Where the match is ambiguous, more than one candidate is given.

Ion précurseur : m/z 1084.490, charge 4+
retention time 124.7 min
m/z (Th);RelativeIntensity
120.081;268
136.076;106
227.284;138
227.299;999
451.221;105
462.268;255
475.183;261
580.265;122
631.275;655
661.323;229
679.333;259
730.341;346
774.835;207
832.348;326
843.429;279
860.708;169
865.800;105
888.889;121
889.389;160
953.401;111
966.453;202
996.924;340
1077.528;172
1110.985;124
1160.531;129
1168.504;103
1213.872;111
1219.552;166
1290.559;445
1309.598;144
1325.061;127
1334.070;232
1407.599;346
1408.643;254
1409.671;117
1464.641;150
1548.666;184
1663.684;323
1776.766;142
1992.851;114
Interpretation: VSSYLEPPSYADVIFSPFDDISEIN(deam)GSEDGHSQSSDSLSR
How sure: strong
Other candidates: none
Chemical formula: C187H276N46O73
Theoretical neutral mass: 4333.9299 Da
Explained intensity: 69%
Precursor neutral mass: 4333.931 Da
Peak assignments:
* 462.268 = y4
* 966.453 = y9
* 1160.531 = y11
* 1548.666 = y15
* 774.835 = y15^2
* 1663.684 = y16
* 832.348 = y16^2
* 1776.766 = y17
* 888.889 = y17^2
* 953.401 = y18^2
* 1992.851 = y19
* 996.924 = y19^2
* 1110.985 = y21^2
* 1168.504 = y22^2
* 1290.559 = y24^2
* 860.708 = y24^3
* 1334.070 = y25^2
* 1407.599 = y26^2
* 1219.552 = y34^3
* 679.333 = b6
* 1309.598 = b12
* 1325.061 = y25-18^2
* 661.323 = b6-18
* 451.221 = int. SSYL
* 475.183 = int. PFDD
* 631.275 = int. PPSYAD
* 120.081 = immonium F
* 136.076 = immonium Y
* 889.389 = y17^2 isotope

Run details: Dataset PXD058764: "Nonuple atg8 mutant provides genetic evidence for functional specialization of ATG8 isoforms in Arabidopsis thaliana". Biological source: Arabidopsis thaliana. Sample details: strain: Col-0; material: seedlings, 7-day-old; extract: streptavidin pull-down of biotinylated proteins, on-bead trypsin digest. Peptides were produced with trypsin as the protease. MS instrument: Orbitrap Exploris 480 | fragmentation: HCD.